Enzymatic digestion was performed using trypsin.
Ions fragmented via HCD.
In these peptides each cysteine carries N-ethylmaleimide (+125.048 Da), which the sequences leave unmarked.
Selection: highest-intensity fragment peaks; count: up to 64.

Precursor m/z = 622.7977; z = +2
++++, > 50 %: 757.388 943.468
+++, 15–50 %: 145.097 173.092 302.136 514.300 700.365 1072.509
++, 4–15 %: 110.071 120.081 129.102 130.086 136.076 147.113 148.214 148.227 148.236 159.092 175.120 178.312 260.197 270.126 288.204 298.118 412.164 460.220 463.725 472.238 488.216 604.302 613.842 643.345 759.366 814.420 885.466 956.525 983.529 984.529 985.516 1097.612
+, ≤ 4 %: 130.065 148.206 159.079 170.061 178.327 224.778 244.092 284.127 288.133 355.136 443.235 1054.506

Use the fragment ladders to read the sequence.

Precursor: m/z 622.7977; charge: 2+; neutral mass: 1243.581 Da.

From a start of water plus a proton (19.018), the y ions read from the C-terminal end:
y1 175.120: +156.102 = R
y2 288.204: +113.084 = L/I
y4 514.300: +226.096 = a gap (could be E + P, in either order)
y5 643.345: +129.045 = E
y6 700.365: +57.020 = G
y7 757.388: +57.023 = G
y8 943.468: +186.080 = W
y9 1072.509: +129.041 = E
From the final y ion to the full peptide (MH+): 172.08 = a gap (could be A + T, in either order)

b series read N-terminus first; origin at a proton (1.007):
b2 173.092: +172.085 = a gap (could be A + T, in either order)
b3 302.136: +129.044 = E
b4 488.216: +186.080 = W

Combined: [172.085 Da]EWGGE[226.096 Da]LR. These steps give only the mass of each gap. L is written for L/I.

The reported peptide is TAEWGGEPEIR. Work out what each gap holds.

172.085: TA, 172.085 by calculation
226.096: PE, 226.095 by calculation
Its calculated mass is 1243.583 Da, and the precursor gives 1243.581.

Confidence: 99%
Fragment annotation: y_1 = 175.120, y_2 = 288.204, y_4 = 514.300, y_5 = 643.345, y_6 = 700.365, y_7 = 757.388, y_8 = 943.468, y_8++ = 472.238, y_9 = 1072.509, b_2 = 173.092, b_3 = 302.136, b_4 = 488.216, y_8-NH3++ = 463.725, y_9-H2O = 1054.506, b_3-H2O = 284.127, a_2 = 145.097, a_4 = 460.220, internal GGE = 244.092, imm W = 159.092